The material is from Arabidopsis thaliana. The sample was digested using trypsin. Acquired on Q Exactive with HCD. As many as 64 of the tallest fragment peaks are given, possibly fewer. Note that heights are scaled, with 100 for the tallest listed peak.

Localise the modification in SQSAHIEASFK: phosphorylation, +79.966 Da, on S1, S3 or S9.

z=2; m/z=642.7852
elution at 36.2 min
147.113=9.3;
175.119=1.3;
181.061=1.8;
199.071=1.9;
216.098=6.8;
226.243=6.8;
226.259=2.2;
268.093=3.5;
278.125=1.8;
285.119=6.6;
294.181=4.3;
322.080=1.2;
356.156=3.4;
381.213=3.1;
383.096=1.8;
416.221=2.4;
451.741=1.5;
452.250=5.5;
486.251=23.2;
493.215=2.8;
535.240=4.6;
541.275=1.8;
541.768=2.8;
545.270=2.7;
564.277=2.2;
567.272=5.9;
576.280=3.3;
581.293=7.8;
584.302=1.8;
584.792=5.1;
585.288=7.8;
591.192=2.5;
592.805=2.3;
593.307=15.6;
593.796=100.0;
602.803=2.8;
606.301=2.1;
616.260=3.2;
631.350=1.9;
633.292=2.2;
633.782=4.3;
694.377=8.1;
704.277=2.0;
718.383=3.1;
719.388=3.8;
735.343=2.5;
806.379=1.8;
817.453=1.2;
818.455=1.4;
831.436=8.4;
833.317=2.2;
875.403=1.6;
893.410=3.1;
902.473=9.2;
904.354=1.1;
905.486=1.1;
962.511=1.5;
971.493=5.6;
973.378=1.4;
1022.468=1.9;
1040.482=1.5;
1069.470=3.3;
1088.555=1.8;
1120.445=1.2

The modification is assigned to S3: SQS[Phospho]AHIEASFK. Judged by b(2) at 216.098, y(9)^2 at 535.240 and y(9) at 1069.470, the fit is to S3 and not to S1. Looking at y(6) at 694.377, y(7) at 831.436 and y(8) at 902.473, the match is with S3, not with S9.

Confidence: 0.99
Peak identities:
ion	m/z
y(1)	147.113
b(2)-17	199.071
b(2)	216.098
b(3)-98	285.119
y(2)	294.181
b(4)-98	356.156
y(3)	381.213
b(3)	383.096
y(7)^2	416.221
y(8)^2	451.741
y(4)	452.250
y(9)-98^2	486.251
b(5)-98	493.215
y(9)^2	535.240
y(5)	581.293
b(5)	591.192
precursor-98^2	593.796
b(6)-98	606.301
precursor-18^2	633.782
y(6)	694.377
b(6)	704.277
b(7)-98	735.343
b(8)-98	806.379
y(7)	831.436
b(7)	833.317
b(9)-98	893.410
y(8)	902.473
b(8)	904.354
y(9)-98	971.493
b(9)-18	973.378
b(10)-98	1040.482
y(9)	1069.470
b(10)-18	1120.445